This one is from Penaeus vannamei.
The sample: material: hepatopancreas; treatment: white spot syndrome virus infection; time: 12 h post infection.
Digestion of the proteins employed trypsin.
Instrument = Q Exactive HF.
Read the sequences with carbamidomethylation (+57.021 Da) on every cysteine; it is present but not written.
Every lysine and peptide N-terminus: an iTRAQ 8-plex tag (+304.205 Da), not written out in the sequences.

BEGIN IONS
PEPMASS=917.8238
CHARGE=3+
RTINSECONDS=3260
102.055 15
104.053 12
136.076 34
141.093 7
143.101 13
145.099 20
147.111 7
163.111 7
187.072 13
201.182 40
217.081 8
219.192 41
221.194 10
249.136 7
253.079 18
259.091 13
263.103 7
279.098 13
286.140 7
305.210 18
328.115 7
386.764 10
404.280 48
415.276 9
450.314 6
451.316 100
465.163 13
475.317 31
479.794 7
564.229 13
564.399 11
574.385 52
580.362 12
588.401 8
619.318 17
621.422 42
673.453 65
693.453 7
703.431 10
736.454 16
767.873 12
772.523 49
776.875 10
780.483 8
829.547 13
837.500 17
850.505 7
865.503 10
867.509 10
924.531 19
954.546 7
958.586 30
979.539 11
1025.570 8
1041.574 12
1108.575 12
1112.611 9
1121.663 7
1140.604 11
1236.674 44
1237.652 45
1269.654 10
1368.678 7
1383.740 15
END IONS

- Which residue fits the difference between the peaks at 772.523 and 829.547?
  The residue matching the gap of 57.024 is glycine (G), residue mass 57.021.

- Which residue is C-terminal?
  K (lysine).

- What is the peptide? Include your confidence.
  1. VAVVVGEYDFVEDTSTDGIK, 99%

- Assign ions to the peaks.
  102.055 -> Imm-E; 136.076 -> Imm-Y; 187.072 -> GE internal; 217.081 -> DT internal; 263.103 -> DF internal; 279.098 -> YD internal; 286.140 -> VGE internal; 305.210 -> intact tag; 404.280 -> b1; 451.316 -> y1; 465.163 -> GEYD internal; 475.317 -> b2; 564.399 -> y2; 574.385 -> b3; 621.422 -> y3; 673.453 -> b4; 736.454 -> y4; 772.523 -> b5; 829.547 -> b6; 837.500 -> y5; 924.531 -> y6; 958.586 -> b7; 1025.570 -> y7; 1140.604 -> y8; 1236.674 -> b9; 1269.654 -> y9; 1383.740 -> b10

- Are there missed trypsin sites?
  No missed sites.

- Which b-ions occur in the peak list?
  b1, b2, b3, b4, b5, b6, b7, b9 and b10.

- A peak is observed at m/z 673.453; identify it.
  It is b4 at m/z 673.453: the first 4 residues (VAVV), charge 1+.

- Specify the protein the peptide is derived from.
  Aminopeptidase (C7M84_007121, A0A3R7P3F9), residues 202 to 221.